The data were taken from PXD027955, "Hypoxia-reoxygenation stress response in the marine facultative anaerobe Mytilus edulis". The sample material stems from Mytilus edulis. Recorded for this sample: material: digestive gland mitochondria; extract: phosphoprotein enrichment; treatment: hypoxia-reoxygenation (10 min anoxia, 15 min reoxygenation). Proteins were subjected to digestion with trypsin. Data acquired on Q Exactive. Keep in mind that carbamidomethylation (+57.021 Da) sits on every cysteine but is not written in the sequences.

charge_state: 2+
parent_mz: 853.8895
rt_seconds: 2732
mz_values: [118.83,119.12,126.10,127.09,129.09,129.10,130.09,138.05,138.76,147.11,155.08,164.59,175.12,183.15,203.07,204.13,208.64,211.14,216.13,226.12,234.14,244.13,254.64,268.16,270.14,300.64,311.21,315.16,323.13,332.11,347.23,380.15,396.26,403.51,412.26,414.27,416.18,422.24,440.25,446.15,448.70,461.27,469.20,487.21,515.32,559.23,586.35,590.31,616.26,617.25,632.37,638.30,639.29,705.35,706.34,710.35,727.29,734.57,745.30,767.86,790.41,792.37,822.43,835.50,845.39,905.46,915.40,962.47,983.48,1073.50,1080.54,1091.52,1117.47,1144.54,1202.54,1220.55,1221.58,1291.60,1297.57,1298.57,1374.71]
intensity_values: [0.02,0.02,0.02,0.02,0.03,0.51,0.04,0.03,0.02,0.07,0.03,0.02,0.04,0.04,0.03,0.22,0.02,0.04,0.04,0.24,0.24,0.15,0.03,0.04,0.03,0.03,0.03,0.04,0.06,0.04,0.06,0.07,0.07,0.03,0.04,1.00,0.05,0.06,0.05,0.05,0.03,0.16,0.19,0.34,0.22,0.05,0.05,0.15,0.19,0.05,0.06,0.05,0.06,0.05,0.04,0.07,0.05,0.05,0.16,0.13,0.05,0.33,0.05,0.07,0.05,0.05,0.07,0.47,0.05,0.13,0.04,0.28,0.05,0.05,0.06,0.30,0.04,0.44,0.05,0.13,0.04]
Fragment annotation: y1 = 147.11 | y2 = 234.14 | y3 = 347.23 | y4 = 461.27 | y5 = 590.31 | y6 = 705.35 | y7 = 792.37 | y8 = 905.46 | y9 = 962.47 | y10 = 1091.52 | y11 = 1220.55 | y12 = 1291.60 | y13²⁺ = 710.35 | y14²⁺ = 767.86 | b4 = 416.18 | b5 = 487.21 | b6 = 616.26 | b7 = 745.30 | b9 = 915.40 | b11 = 1117.47 | b11²⁺ = 559.23 | y1-H2O = 129.10 | y1-NH3 = 130.09 | y2-H2O = 216.13 | y10-H2O = 1073.50 | y11-H2O = 1202.54 | b5-H2O = 469.20 | b7-H2O = 727.29 | internal SD = 203.07 | internal DK = 244.13 | internal DKA = 315.16 | internal SDE = 332.11 | internal SDEN = 446.15
Proposed peptide: GDDKAEEGISDENLSK
Estimated probability: 0.99
Modified residues: none | Matched intensity: 58% | Bond coverage: 14 of 15 | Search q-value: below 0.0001 | Source protein: STXBP1 (MEDL_53419, A0A8S3U5K4) | Species: Mytilus edulis